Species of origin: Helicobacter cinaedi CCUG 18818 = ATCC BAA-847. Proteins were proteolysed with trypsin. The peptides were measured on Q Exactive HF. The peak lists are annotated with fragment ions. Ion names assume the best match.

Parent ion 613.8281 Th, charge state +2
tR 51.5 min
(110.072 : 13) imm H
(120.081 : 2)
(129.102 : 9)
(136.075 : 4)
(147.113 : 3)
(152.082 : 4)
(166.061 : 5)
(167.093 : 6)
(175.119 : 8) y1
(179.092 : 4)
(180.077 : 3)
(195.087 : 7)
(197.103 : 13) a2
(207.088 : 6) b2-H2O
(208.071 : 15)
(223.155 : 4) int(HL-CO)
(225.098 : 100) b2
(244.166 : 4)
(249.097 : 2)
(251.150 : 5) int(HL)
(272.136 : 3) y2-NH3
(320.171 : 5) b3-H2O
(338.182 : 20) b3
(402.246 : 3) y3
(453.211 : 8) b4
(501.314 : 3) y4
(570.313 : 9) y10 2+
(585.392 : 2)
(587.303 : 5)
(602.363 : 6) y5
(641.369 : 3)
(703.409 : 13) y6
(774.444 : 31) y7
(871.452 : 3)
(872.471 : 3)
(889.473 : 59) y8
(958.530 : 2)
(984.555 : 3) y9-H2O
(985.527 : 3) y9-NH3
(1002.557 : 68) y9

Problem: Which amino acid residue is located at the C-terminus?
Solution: Arginine [R].

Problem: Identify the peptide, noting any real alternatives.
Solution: SHLDATTVLNR
Conf.: 0.99

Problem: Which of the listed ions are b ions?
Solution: b2, b3 and b4.